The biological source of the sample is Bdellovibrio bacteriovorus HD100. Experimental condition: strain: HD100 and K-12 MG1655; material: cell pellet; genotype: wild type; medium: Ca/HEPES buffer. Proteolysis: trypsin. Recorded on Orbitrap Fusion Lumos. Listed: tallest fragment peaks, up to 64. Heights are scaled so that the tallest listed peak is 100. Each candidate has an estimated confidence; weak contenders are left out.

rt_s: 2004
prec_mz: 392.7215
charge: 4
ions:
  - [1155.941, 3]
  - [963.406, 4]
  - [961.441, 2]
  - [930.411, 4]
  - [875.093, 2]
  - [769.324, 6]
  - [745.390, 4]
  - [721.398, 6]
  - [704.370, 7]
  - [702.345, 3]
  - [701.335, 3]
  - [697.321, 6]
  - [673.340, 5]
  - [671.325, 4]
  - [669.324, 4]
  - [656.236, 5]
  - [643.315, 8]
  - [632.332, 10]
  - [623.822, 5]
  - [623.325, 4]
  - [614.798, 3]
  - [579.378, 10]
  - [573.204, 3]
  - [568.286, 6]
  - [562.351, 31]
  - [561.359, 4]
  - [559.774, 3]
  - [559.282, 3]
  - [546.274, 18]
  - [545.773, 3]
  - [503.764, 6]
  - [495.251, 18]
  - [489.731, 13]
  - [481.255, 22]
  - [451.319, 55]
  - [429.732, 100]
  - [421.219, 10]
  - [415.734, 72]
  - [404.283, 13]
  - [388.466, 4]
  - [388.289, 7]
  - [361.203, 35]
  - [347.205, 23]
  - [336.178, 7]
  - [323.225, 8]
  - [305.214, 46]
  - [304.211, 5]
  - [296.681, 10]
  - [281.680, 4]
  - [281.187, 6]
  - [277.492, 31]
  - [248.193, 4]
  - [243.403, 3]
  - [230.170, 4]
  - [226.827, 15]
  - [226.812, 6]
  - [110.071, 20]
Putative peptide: (tmtpro)-MREHMQK(tmtpro) [0.95]
Mods: a TMTpro tag on the N-terminus and a TMTpro tag on K7; Mass error: -3.2 ppm; Explained intensity: 49%; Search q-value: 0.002; Source protein: Spermidine/putrescine transport ATP-binding protein potA (Bd1419, Q6MN44); Protein's organism: Bdellovibrio bacteriovorus; Precursor neutral mass: 1566.857 Da
Peak annotations: 110.071 imm H; 281.680 y2-NH3(2+); 296.681 b2(2+); 305.214 tag ion; 361.203 b3(2+); 388.466 precursor-NH3(4+); 421.219 b4-NH3(2+); 429.732 b4(2+); 451.319 y1; 495.251 b5(2+); 559.282 b6(2+); 562.351 y2-NH3; 579.378 y2; 704.370 b3-NH3; 721.398 b3